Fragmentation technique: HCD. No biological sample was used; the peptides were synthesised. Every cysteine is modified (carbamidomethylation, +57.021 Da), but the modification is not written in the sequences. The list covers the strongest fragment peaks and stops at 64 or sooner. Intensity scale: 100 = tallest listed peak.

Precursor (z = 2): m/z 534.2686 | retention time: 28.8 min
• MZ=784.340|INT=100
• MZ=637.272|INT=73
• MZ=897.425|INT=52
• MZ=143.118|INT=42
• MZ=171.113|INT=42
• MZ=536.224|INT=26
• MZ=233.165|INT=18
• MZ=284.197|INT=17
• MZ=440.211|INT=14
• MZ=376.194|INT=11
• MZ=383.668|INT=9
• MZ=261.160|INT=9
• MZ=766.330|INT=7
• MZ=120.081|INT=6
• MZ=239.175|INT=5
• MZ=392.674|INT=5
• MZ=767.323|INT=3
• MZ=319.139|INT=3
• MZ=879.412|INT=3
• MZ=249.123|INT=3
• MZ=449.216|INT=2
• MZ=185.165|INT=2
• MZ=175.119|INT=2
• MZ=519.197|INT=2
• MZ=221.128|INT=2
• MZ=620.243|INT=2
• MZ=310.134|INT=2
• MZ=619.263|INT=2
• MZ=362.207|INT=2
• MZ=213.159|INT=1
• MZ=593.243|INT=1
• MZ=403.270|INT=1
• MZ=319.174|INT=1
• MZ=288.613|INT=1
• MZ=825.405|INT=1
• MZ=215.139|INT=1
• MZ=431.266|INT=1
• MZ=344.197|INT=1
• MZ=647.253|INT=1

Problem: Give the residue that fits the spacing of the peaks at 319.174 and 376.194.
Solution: The match is glycine (G): gap 57.020, residue mass 57.021.

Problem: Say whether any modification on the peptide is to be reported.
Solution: No.

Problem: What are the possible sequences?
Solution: AVIFTCGGSR (prob. 0.99)

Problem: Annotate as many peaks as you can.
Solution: 175.119 = y1, 319.174 = y3, 376.194 = y4, 536.224 = y5, 637.272 = y6, 319.139 = y6 2+, 784.340 = y7, 392.674 = y7 2+, 897.425 = y8, 449.216 = y8 2+, 171.113 = b2, 284.197 = b3, 431.266 = b4, 519.197 = y5-NH3, 619.263 = y6-H2O, 620.243 = y6-NH3, 310.134 = y6-H2O 2+, 766.330 = y7-H2O, 383.668 = y7-H2O 2+, 879.412 = y8-H2O, 440.211 = y8-H2O 2+, 143.118 = a2, 403.270 = a4, 185.165 = int. VI-CO, 213.159 = int. VI, 221.128 = int. FT-CO, 233.165 = int. IF-CO, 249.123 = int. FT, 261.160 = int. IF, 344.197 = int. IFT-H2O, 362.207 = int. IFT, 120.081 = Imm-F

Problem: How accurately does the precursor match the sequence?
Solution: The error is -0.3 ppm relative to the theoretical m/z of 534.2688.

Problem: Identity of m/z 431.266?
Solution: The peak at m/z 431.266 comes from b4, that is, the first 4 residues (AVIF), charge 1+.

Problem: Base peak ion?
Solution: The peak at m/z 784.340 is the ion y7, which here means the last 7 residues (FTCGGSR), charge 1+.

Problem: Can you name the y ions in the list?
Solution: y1, y3, y4, y5, y6, y7 and y8.